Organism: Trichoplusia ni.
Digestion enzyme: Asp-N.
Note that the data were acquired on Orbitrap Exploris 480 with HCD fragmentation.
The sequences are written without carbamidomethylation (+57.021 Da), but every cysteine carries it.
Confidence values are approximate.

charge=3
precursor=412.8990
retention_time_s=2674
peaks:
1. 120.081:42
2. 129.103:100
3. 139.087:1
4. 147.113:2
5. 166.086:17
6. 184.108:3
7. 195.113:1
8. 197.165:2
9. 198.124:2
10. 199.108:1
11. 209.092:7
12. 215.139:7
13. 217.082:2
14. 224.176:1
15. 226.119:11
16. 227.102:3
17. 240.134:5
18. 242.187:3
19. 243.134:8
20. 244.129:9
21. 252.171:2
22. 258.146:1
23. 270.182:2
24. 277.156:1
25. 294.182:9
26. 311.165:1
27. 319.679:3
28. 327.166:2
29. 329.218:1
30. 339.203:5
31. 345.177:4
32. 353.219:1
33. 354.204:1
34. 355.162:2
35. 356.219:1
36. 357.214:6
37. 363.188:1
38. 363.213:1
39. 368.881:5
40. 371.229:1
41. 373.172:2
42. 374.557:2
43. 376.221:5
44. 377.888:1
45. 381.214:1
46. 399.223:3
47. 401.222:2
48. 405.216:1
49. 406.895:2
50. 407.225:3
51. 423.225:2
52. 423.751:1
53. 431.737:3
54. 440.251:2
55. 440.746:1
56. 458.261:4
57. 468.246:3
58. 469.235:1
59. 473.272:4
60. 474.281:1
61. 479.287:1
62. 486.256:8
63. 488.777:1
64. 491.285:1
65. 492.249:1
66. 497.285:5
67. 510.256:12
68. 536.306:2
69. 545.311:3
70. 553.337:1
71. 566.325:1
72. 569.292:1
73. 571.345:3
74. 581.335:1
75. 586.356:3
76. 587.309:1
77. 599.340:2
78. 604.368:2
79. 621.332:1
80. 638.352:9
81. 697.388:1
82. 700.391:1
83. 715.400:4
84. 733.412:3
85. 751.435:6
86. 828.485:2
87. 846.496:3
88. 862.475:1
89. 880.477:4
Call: DKIEIKSEKF
Assignment confidence: 0.99
Error: -0.8 ppm
Intensity explained: 57%
Bond coverage: 9 of 9
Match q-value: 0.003
From protein: Uncharacterized protein LOC113496134 (LOC113496134, A0A7E5VRY9)
Position in protein: 862-871
Annotated peaks: immonium F at 120.081 | y1 at 166.086 | int. IE-CO at 215.139 | int. SE at 217.082 | b2-H2O at 226.119 | b2-NH3 at 227.102 | int. EK-H2O at 240.134 | int. KI at 242.187 | int. IE at 243.134 | b2 at 244.129 | int. EK at 258.146 | y2-NH3 at 277.156 | y2 at 294.182 | y5-NH3++ at 311.165 | y5++ at 319.679 | int. KSE-H2O at 327.166 | a3 at 329.218 | b3-H2O at 339.203 | int. KSE at 345.177 | int. KIE-H2O at 353.219 | int. IEI at 356.219 | b3 at 357.214 | int. KIE at 371.229 | y9+++ at 374.557 | y6++ at 376.221 | b7-NH3++ at 399.223 | y3-H2O at 405.216 | p-H2O+++ at 406.895 | p-NH3+++ at 407.225 | y3 at 423.225 | y7-H2O++ at 431.737 | y7++ at 440.746 | a4 at 458.261 | b4-H2O at 468.246 | int. KSEK at 473.272 | b4 at 486.256 | y8-NH3++ at 488.777 | y4-H2O at 492.249 | y8++ at 497.285 | y4 at 510.256 | b9++ at 536.306 | a5 at 571.345 | b5-H2O at 581.335 | b5 at 599.340 | y5 at 638.352 | y6 at 751.435 | y7-H2O at 862.475 | y7 at 880.477